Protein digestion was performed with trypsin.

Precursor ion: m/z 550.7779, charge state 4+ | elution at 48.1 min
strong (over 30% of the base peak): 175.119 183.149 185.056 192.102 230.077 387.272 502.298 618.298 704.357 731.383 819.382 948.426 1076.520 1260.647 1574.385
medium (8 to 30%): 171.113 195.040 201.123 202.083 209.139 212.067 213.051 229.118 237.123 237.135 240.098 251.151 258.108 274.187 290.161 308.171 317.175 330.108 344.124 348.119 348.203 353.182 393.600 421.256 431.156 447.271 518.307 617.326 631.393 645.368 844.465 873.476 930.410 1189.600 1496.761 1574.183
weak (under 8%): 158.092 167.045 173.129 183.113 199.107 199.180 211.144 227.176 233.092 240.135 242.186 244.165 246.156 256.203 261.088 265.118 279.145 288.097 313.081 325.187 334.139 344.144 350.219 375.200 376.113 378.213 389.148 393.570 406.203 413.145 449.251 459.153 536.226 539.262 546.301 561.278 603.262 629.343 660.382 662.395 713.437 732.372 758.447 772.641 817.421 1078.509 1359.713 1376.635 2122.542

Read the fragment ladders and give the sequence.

Precursor: m/z 550.7779; charge: 4+; neutral mass: 2199.082 Da.

The y series goes from the C-terminus, and its starting value is water plus a proton (19.018):
y1 175.119: +156.101 = R
y2 274.187: +99.068 = V
y3 387.272: +113.085 = L/I
y4 502.298: +115.026 = D
y5 617.326: +115.028 = D
y6 704.357: +87.031 = S
y7 819.382: +115.025 = D
y8 948.426: +129.044 = E
y9 1076.520: +128.094 = K
y10 1189.600: +113.080 = L/I
y11 1260.647: +71.047 = A
y12 1359.713: +99.066 = V
Intact peptide (MH+) less the final y ion: 840.38 = an unread stretch

Reading, N- to C-terminus: [840.38 Da]VALKEDSDDLVR (unresolved stretches are given as masses). Any L could be I.

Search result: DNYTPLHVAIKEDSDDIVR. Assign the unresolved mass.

- DNYTPLH: calculated 840.377, observed 840.38
Calculated mass 2199.081 Da; observed 2199.082 Da.

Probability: 99%
Fragment assignments:
948.43 → y8
819.38 → y7
704.36 → y6
1076.52 → y9
502.30 → y4
1260.65 → y11
175.12 → y1
387.27 → y3
230.08 → b2
183.15 → int(PL-28)
237.14 → int(HV)
518.31 → int(PLHVA)
201.12 → int(DI-28)
237.12 → int(YT-28)
348.20 → int(PLH)
209.14 → int(HV-28)
421.26 → int(LHVA)
631.39 → int(PLHVAI)
251.15 → int(LH)
213.05 → b2-17
617.33 → y5
930.41 → y8-18
202.08 → a2
308.17 → int(HVA)
1189.60 → y10
212.07 → b2-18
171.11 → int(VA)
274.19 → y2
447.27 → int(PLHV)
229.12 → int(DI)
449.25 → int(TPLH)
1359.71 → y12
211.14 → int(PL)
344.14 → int(DDI)
265.12 → int(YT)
199.11 → int(TP)
242.19 → int(IK)
158.09 → y1-17
376.11 → b3-17
350.22 → int(LHV)